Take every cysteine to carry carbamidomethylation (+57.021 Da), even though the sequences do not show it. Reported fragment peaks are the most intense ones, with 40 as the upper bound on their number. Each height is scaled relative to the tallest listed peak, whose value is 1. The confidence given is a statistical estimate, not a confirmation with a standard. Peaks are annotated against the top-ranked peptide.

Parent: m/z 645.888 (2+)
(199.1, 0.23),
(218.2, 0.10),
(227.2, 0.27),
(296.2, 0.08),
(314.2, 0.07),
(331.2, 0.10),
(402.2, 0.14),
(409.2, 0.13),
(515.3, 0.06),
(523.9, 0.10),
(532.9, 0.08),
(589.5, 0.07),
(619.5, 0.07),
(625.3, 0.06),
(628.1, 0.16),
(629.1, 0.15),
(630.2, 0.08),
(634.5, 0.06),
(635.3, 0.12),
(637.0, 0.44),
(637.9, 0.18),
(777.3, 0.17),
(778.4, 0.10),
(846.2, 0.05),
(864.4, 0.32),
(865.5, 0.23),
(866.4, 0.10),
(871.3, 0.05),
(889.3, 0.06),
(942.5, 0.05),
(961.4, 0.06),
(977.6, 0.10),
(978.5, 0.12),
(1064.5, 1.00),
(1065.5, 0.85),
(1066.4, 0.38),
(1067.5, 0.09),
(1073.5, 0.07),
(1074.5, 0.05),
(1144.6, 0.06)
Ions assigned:
| m/z | ion |
|---|---|
| 199.1 | a2 |
| 218.2 | y2 |
| 227.2 | b2 |
| 296.2 | b3-H2O |
| 331.2 | y3 |
| 402.2 | y4 |
| 409.2 | b4-H2O |
| 515.3 | y5 |
| 523.9 | y10-H2O++ |
| 532.9 | y10++ |
| 589.5 | y11++ |
| 637.0 | p-H2O++ |
| 777.3 | y7 |
| 778.4 | y7 M+1 |
| 864.4 | y8 |
| 871.3 | b8-H2O |
| 942.5 | b9-H2O |
| 977.6 | y9 |
| 1064.5 | y10 |
| 1065.5 | y10 M+1 |
| 1073.5 | b10 |
| 1074.5 | b10 M+1 |
| 1144.6 | b11 |
Possible identities: {"IISLSDFLALAK": "secure"}
Mods: none; Monoisotopic mass: 1289.7595 Da; Intensity explained: 69%; Backbone bonds with an ion: 10 of 11; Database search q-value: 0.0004; Stretches of unproven order: D6-F7

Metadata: Enzymatic digestion was performed using trypsin. These are CID spectra. MS2 resolution: low (0.5 m/z tolerance).